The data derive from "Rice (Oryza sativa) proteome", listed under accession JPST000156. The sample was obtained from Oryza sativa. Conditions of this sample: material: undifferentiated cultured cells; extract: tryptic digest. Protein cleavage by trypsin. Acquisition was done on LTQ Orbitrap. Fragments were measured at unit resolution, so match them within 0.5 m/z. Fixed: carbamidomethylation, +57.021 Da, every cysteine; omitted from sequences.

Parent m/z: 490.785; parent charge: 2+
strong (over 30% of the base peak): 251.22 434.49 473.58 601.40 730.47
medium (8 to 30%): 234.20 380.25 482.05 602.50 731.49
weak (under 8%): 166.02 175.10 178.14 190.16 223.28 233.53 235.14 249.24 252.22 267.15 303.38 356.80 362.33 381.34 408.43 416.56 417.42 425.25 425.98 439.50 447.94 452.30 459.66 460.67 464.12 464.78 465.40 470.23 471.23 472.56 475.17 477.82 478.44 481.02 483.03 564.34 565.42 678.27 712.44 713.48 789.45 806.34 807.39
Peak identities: 175.10 [y1 +R], 417.42 [y3 +NK], 601.40 [y5 +LA], 730.47 [y6 +E], 434.49 [y7(2+) +H], 251.22 [b2 +LH], 380.25 [b3 +E], 564.34 [b5 +LA], 678.27 [b6 +N], 712.44 [y6-H2O], 234.20 [b2-NH3], 362.33 [b3-H2O], 223.28 [a2], 482.05 [precursor-H2O(2+)], 381.34 [b3 isotope], 565.42 [b5 isotope], 602.50 [y5 isotope], 731.49 [y6 isotope]
Proposed sequence: LHELANKR
Probability correct: 99%
Other possibilities: -
Modifications: none | Formula: C42H73N15O12 | Share of listed intensity explained: 73% | Backbone bonds with an ion: 6 of 7 | Measured neutral mass: 979.555 Da